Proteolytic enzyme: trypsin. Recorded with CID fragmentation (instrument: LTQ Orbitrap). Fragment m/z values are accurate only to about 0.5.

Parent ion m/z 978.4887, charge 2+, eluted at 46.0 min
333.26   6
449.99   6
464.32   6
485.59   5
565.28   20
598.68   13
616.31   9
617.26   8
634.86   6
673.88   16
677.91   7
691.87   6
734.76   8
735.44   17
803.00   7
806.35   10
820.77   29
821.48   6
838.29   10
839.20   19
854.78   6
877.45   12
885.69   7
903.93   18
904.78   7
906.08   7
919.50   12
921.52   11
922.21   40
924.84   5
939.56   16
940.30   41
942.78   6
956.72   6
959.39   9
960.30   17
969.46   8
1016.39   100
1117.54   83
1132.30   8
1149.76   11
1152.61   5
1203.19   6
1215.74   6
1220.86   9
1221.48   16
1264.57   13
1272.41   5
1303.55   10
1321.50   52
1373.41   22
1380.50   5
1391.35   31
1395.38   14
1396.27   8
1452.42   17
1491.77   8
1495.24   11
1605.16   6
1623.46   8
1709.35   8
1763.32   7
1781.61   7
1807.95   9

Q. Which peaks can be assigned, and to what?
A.
* 333.26 = y3
* 464.32 = y4
* 565.28 = y5
* 735.44 = y7
* 806.35 = y8
* 820.77 = y16^2
* 839.20 = b8
* 919.50 = y9
* 922.21 = b9-18
* 940.30 = b9
* 969.46 = parent-18^2
* 1016.39 = y10
* 1117.54 = y11
* 1132.30 = b11-18
* 1221.48 = b12
* 1264.57 = y12
* 1303.55 = y13-18
* 1321.50 = y13
* 1373.41 = b14-18
* 1391.35 = b14
* 1452.42 = y14
* 1781.61 = b18

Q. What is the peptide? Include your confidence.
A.
1. SIDTSMGFTPLAGITMGTR - 0.99

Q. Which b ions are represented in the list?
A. b8, b9, b12, b14 and b18.